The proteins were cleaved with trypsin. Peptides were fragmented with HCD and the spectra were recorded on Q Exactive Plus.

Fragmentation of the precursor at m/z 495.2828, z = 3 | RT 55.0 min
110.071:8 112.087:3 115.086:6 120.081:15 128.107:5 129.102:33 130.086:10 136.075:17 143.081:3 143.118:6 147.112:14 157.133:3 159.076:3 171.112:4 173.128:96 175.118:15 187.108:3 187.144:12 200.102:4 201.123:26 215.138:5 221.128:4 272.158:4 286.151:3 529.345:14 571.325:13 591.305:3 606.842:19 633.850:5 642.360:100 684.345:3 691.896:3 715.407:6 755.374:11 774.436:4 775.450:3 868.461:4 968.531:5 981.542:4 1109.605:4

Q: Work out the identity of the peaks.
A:
175.118  y1
529.345  y4
715.407  y6
571.325  y10^2
606.842  y11^2
642.360  y12^2
691.896  y13^2
201.123  b2
272.158  b3
286.151  y2-NH3
968.531  y8-NH3
633.850  y12-NH3^2
173.128  a2
115.086  AA-CO internal
143.081  AA internal
143.118  VA-CO internal
171.112  VA internal
200.102  AAG internal
112.087  immonium R-NH3

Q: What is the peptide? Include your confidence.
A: TVAAGVNRADLLQR
Confidence: high
Close rivals: TVAAGVNRADILQR, very low

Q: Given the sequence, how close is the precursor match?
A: Referenced to the computed m/z of 495.2828, the error is -0.1 ppm.

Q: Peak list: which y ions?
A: y1, y4, y6, y10, y11, y12 and y13.